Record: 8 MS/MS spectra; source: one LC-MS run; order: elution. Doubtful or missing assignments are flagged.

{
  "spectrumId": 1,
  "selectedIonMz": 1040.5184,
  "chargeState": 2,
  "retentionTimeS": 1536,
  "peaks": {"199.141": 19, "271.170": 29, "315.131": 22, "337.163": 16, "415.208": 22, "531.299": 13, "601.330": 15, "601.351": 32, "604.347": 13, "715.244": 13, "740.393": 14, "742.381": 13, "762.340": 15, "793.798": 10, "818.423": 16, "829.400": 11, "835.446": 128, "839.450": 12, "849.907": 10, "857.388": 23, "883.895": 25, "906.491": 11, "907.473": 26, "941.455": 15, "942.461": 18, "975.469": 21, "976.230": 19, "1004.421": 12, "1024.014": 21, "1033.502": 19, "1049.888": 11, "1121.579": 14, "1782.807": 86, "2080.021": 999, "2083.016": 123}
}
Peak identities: 601.351 is y5; 835.446 is y7; 906.491 is y8; 1121.579 is y10; 1782.807 is y17; 941.455 is y18^2+; 199.141 is b2; 818.423 is y7-NH3; 2080.021 is p
Sequences that fit: {"VVVAGGQ[Deamidated]ESMSQAPHAQNLR": 0.35, "VVVAGGQESMSQ[Deamidated]APHAQNLR": 0.20, "another sequence or form": 0.45}
Too few site-determining ions to place the modification firmly.
Precursor neutral mass: 2079.022 Da

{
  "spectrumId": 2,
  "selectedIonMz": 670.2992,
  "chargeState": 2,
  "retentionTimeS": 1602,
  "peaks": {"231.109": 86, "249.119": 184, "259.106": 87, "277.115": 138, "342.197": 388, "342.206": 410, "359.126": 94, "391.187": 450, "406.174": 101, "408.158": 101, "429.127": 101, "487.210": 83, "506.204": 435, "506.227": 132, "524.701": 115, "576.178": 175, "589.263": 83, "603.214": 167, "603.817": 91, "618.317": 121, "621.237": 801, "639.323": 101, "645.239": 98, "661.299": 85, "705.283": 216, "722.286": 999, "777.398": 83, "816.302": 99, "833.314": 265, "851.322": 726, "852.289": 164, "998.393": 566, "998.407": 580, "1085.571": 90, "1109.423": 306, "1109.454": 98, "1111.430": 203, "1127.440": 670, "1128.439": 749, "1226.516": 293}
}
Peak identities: 391.187 is y3; 506.204 is y4; 621.237 is y5; 722.286 is y6; 851.322 is y7; 998.393 is y8; 1127.440 is y9; 1226.516 is y10; 342.206 is b3; 618.317 is b5; 603.214 is y5-H2O; 833.314 is y7-H2O; 1109.423 is y9-H2O; 661.299 is p-H2O^2+; 1128.439 is y9 isotope
Sequences that fit: {"IVEFETN[Deamidated]DDEK": 0.98}
Mods: deamidation on N7
Calculated monoisotopic mass: 1338.5827 Da
Share of listed intensity explained: 66%
From protein: Malate dehydrogenase (mdh, B8GVT2)
Organism: Caulobacter vibrioides
Precursor neutral mass: 1338.584 Da

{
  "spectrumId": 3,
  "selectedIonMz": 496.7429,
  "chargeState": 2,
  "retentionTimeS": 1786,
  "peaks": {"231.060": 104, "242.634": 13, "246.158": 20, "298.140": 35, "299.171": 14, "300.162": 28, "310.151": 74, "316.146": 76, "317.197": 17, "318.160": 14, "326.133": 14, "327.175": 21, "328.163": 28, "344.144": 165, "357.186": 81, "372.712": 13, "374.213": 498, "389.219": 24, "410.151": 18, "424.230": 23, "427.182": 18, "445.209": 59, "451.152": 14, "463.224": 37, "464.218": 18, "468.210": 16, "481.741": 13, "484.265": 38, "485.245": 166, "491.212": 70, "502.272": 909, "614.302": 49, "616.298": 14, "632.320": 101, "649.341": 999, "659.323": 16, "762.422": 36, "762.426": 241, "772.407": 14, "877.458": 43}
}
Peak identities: 246.158 is y2; 317.197 is y3; 374.213 is y4; 502.272 is y5; 649.341 is y6; 762.426 is y7; 877.458 is y8; 231.060 is b2; 344.144 is b3; 491.212 is b4; 300.162 is y3-NH3; 357.186 is y4-NH3; 485.245 is y5-NH3; 632.320 is y6-NH3; 326.133 is b3-H2O; 316.146 is a3; 328.163 is internal QGAA; 389.219 is internal LFQ
Sequences that fit: {"N[Deamidated]DLFQGAAR": 0.99}
Mods: deamidation on N1
Calculated monoisotopic mass: 991.4723 Da
Share of listed intensity explained: 86%
From protein: Elongation factor Ts (tsf, B8GWS2)
Organism: Caulobacter vibrioides
Precursor neutral mass: 991.471 Da

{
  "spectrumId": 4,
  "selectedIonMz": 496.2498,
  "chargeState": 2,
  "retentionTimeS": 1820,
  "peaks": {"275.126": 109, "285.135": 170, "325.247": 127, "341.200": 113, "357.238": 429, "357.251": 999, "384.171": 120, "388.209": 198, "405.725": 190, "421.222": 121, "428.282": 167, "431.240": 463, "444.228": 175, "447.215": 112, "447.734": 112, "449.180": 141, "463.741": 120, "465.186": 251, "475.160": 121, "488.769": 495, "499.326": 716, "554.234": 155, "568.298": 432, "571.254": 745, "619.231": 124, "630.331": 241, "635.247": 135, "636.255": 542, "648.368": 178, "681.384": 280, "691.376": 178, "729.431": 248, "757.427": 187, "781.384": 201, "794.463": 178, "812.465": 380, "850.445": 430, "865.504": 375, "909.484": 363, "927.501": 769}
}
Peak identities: 357.251 is y3; 428.282 is y4; 499.326 is y5; 729.431 is y7; 635.247 is b6; 812.465 is y8-CH4SO; 475.160 is b4-H2O; 571.254 is b6-CH4SO; 781.384 is b8-CH4SO
Sequences that fit: {"DM[Oxidation]T[Dehydrated]FAAPLK": 0.75, "D[Dehydrated]M[Oxidation]TFAAPLK": 0.15}
Too few site-determining ions to place the modification firmly.
From protein: DNA-directed RNA polymerase subunit beta (rpoB, B8GZW7)
Organism: Caulobacter vibrioides
Precursor neutral mass: 990.485 Da

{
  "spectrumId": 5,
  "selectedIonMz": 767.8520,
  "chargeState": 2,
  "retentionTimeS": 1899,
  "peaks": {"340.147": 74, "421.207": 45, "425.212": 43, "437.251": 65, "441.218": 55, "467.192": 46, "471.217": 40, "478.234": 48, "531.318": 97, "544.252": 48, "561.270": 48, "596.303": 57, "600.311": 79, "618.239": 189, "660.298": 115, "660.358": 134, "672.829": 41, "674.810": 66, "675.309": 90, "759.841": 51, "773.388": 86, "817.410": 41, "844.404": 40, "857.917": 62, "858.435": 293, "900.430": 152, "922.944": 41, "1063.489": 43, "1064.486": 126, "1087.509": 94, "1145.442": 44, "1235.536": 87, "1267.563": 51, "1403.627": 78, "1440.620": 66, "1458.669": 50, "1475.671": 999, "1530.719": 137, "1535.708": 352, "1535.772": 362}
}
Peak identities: 437.251 is y3; 600.311 is y4; 900.430 is y7; 1063.489 is y8; 1235.536 is y10; 674.810 is y11^2+; 471.217 is b5; 675.309 is y11^2+ isotope; 1064.486 is y8 isotope
Sequences that fit: {"ANLGDYGQDYVYR via the M+1 peak": 0.90}
Mods: none
Calculated monoisotopic mass: 1532.6896 Da
Share of listed intensity explained: 16%
From protein: Phosphatidylserine decarboxylase (CCNA_02603, A0A0H3CA72)
Organism: Caulobacter vibrioides
Precursor neutral mass: 1533.689 Da (M+1 peak)

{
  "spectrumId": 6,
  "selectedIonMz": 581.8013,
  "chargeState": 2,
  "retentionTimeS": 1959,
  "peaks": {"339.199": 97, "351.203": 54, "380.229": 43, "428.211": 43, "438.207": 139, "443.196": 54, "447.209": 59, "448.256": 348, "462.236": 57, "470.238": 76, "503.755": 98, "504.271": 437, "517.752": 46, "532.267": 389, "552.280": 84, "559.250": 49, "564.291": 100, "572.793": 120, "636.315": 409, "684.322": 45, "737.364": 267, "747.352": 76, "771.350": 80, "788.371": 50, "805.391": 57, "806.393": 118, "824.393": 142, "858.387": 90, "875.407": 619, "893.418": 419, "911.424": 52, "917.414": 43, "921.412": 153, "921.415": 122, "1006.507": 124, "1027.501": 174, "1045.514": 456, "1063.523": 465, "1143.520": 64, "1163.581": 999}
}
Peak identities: 351.203 is y3; 448.256 is y4; 636.315 is y6; 737.364 is y7; 824.393 is y8; 893.418 is y9; 447.209 is y9^2+; 1006.507 is y10; 503.755 is y10^2+; 1063.523 is y11; 532.267 is y11^2+; 339.199 is b4; 806.393 is y8-H2O; 875.407 is y9-H2O; 438.207 is y9-H2O^2+; 1045.514 is y11-H2O; 572.793 is p-H2O^2+
Sequences that fit: {"VGLS[Dehydrated]STMGPGFK": 0.75, "VGLSS[Dehydrated]TMGPGFK": 0.10}
Too few site-determining ions to place the modification firmly.
From protein: Large ribosomal subunit protein uL1 (rplA, B8H0P3)
Organism: Caulobacter vibrioides
Precursor neutral mass: 1161.588 Da

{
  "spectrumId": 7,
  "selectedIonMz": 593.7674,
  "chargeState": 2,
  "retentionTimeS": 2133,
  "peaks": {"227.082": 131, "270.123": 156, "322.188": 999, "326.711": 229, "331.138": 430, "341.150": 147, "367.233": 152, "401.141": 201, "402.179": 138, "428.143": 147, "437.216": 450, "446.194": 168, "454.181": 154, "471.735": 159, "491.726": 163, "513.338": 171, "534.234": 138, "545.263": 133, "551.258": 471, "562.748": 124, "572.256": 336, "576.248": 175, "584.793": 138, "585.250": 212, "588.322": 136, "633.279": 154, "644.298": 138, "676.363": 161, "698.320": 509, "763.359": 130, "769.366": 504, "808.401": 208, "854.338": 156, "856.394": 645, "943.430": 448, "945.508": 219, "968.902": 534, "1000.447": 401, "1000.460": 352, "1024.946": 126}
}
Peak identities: 322.188 is y2; 437.216 is y3; 551.258 is y4; 698.320 is y5; 769.366 is y6; 856.394 is y7; 943.430 is y8; 1000.447 is y9; 331.138 is b3; 534.234 is y4-NH3; 341.150 is y5-NH3^2+; 491.726 is y9-H2O^2+; 585.250 is p-NH3^2+
Sequences that fit: {"WGSSAFNN[Deamidated]FR": 0.98}
Mods: deamidation on N8
Calculated monoisotopic mass: 1185.5203 Da
Share of listed intensity explained: 52%
From protein: Aconitate hydratase (acnA, A0A0H3CE29)
Organism: Caulobacter vibrioides
Precursor neutral mass: 1185.520 Da

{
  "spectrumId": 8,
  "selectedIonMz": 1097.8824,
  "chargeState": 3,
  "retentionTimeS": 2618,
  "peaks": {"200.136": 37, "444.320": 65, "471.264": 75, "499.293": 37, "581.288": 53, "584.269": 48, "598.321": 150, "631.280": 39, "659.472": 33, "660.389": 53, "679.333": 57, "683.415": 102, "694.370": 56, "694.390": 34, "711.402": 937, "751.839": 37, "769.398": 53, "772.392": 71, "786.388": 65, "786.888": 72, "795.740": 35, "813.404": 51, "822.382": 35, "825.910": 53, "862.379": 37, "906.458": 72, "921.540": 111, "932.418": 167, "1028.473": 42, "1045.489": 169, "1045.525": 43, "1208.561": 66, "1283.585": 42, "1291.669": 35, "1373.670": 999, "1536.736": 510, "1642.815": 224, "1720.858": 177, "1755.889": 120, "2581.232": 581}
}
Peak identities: 444.320 is y4; 660.389 is y6; 906.458 is y8; 1373.670 is y12; 1536.736 is y13; 1720.858 is y15; 2581.232 is y23; 598.321 is b6; 711.402 is b7; 921.540 is b9; 1642.815 is b16; 1755.889 is b17; 581.288 is b6-NH3; 694.370 is b7-NH3; 584.269 is internal PLNDSG
Sequences that fit: {"ALLQDGIPLNDSGNYAIYPNQQMDSELIAK": 0.90}
Mods: none
Calculated monoisotopic mass: 3290.6129 Da
Share of listed intensity explained: 74%
From protein: TonB-dependent receptor (CCNA_00210, A0A0H3C4Q2)
Organism: Caulobacter vibrioides
Precursor neutral mass: 3290.625 Da

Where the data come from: The sample comes from Caulobacter vibrioides NA1000. Recorded for this sample: strain: NA1000; material: whole cells. Peptides were generated by digestion with trypsin. Data were collected on timsTOF Pro.